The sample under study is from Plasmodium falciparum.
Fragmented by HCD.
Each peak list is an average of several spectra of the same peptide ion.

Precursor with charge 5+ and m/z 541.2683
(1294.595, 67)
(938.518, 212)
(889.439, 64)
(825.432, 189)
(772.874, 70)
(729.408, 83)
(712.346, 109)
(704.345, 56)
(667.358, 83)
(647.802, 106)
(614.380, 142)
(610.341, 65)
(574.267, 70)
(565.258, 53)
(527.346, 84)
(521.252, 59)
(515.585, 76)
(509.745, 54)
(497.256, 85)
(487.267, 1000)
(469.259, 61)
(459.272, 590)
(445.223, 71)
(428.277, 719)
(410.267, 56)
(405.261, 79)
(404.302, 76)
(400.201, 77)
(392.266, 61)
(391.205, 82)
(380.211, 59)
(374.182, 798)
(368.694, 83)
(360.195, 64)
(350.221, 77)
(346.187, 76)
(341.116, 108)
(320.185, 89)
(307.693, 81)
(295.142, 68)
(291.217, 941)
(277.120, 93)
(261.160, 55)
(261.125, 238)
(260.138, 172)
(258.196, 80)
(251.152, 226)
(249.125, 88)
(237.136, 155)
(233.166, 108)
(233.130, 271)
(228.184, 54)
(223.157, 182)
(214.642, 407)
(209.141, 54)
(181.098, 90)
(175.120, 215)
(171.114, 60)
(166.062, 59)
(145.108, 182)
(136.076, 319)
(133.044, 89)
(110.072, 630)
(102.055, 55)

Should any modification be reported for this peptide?
Yes. The peptide carries the following: an iTRAQ 4-plex tag on the N-terminus, carbamidomethylation on C15 and an iTRAQ 4-plex tag on K20.

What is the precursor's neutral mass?
2701.305 Da = 5 × (m/z − 1.00728).

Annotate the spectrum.
291.217 -> y1; 428.277 -> y2; 214.642 -> y2^2; 527.346 -> y3; 614.380 -> y4; 307.693 -> y4^2; 729.408 -> y5; 889.439 -> y6; 445.223 -> y6^2; 509.745 -> y7^2; 574.267 -> y8^2; 1294.595 -> y9; 647.802 -> y9^2; 704.345 -> y10^2; 772.874 -> y11^2; 515.585 -> y11^3; 260.138 -> b1; 374.182 -> b2; 487.267 -> b3; 410.267 -> y2-H2O; 565.258 -> y8-H2O^2; 469.259 -> b3-H2O; 667.358 -> b5-H2O; 346.187 -> a2; 459.272 -> a3; 209.141 -> internal VH-CO; 223.157 -> internal HL-CO; 233.130 -> internal PY-CO; 233.166 -> internal LF-CO; 237.136 -> internal VH; 249.125 -> internal FE-CO; 251.152 -> internal HL; 261.125 -> internal PY; 261.160 -> internal LF; 277.120 -> internal FE; 350.221 -> internal VHL; 360.195 -> internal PYV; 400.201 -> internal YVH; 497.256 -> internal PYVH; 610.341 -> internal PYVHL; 102.055 -> immonium E; 110.072 -> immonium H; 133.044 -> immonium C(cam); 136.076 -> immonium Y; 145.108 -> cleaved tag

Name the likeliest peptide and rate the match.
[iTRAQ4plex]-DNLPTNPYVHLFEEC[Carbamidomethyl]DSVHK[iTRAQ4plex]
Est. probability: 99%

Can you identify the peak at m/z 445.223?
The peak at m/z 445.223 is the ion y6^2, which here means the last 6 residues (CDSVHK), charge 2+.

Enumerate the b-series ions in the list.
b1, b2 and b3.